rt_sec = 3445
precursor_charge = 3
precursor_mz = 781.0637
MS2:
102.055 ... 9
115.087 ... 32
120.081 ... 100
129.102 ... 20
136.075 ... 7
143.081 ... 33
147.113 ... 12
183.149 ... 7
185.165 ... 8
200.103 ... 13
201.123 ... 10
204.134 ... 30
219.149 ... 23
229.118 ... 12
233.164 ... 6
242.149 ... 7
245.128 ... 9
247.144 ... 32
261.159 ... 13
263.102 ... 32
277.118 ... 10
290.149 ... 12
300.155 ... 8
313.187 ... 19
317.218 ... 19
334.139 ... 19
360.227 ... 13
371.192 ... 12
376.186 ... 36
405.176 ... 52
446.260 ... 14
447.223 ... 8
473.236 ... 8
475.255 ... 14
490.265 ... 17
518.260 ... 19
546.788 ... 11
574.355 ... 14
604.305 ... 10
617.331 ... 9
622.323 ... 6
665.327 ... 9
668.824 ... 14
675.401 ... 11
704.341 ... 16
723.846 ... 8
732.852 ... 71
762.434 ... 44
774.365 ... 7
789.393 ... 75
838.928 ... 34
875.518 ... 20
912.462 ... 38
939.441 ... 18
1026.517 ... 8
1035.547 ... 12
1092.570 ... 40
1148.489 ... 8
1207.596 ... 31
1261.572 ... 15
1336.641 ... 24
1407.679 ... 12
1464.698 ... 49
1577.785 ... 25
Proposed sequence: AAFDIFVLGAEDGC[Carbamidomethyl]ISTKELGK 0.99
PTMs: carbamidomethylation on C14 | Chemical formula: C104H165N25O34S | Source protein: Troponin C, slow skeletal and cardiac muscles (TNNC1, P63316) | Protein positions: 22-43 | Protein's organism: Homo sapiens
Assigned peaks: 102.055 -> E immonium, 115.087 -> a2, 120.081 -> F immonium, 129.102 -> y1-H2O, 143.081 -> b2, 147.113 -> y1, 201.123 -> internal IS, 204.134 -> y2, 219.149 -> internal FV-CO, 229.118 -> internal DI, 233.164 -> internal IF-CO, 242.149 -> internal LGA, 247.144 -> internal FV, 261.159 -> internal IF, 263.102 -> internal FD, 290.149 -> b3, 300.155 -> internal ELG, 317.218 -> y3, 334.139 -> internal AFD, 360.227 -> internal IFV, 371.192 -> internal LGAE, 376.186 -> internal FDI, 405.176 -> b4, 446.260 -> y4, 447.223 -> internal AFDI, 475.255 -> internal DIFV, 490.265 -> a5, 518.260 -> b5, 546.788 -> y10++, 574.355 -> y5, 604.305 -> y11++, 665.327 -> b6, 668.824 -> y12++, 675.401 -> y6, 704.341 -> y13++, 723.846 -> y14-H2O++, 732.852 -> y14++, 762.434 -> y7, 789.393 -> y15++, 838.928 -> y16++, 875.518 -> y8, 912.462 -> y17++, 1026.517 -> y19++, 1035.547 -> y9, 1092.570 -> y10, 1207.596 -> y11, 1336.641 -> y12, 1407.679 -> y13, 1464.698 -> y14, 1577.785 -> y15

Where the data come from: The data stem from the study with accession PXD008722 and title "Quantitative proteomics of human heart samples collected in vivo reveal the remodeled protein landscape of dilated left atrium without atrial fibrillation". The sample under study is from Homo sapiens. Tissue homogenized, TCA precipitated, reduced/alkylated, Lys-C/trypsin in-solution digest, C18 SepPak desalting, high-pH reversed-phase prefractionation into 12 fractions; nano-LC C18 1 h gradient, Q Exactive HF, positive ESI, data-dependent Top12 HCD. Protein cleavage by trypsin. How were the ions fragmented? By HCD.